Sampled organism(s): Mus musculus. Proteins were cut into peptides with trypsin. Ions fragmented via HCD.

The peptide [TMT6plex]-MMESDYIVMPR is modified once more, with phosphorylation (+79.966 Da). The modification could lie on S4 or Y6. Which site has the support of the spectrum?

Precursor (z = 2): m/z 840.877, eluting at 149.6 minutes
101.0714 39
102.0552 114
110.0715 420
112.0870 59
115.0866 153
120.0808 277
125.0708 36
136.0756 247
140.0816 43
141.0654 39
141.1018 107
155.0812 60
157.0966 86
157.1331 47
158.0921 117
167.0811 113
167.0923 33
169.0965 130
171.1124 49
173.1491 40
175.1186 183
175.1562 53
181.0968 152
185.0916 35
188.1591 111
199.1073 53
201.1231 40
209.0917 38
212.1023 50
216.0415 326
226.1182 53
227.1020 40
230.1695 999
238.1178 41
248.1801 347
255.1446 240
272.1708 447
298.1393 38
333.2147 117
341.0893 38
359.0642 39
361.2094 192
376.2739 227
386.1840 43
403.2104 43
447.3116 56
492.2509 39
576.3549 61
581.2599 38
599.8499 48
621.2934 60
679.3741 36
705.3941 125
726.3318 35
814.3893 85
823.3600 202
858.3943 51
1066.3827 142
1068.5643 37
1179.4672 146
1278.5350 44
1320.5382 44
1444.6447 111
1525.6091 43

Y6 accounts for b5 at 823.3600 and y6 at 858.3943, which S4 cannot do. [TMT6plex]-MMESDY[Phospho]IVMPR, modified at Y6.

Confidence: 99%
Peak assignments: 102.0552 -> imm(E), 112.0870 -> imm(R-17), 136.0756 -> imm(Y), 158.0921 -> y1-17, 175.1186 -> y1, 216.0415 -> imm(Y(ph)), 230.1695 -> whole tag, 255.1446 -> y2-17, 272.1708 -> y2, 333.2147 -> a1, 361.2094 -> b1, 386.1840 -> y3-17, 403.2104 -> y3, 492.2509 -> b2, 621.2934 -> b3, 823.3600 -> b5, 858.3943 -> y6, 1066.3827 -> b6, 1179.4672 -> b7, 1278.5350 -> b8, 1320.5382 -> y10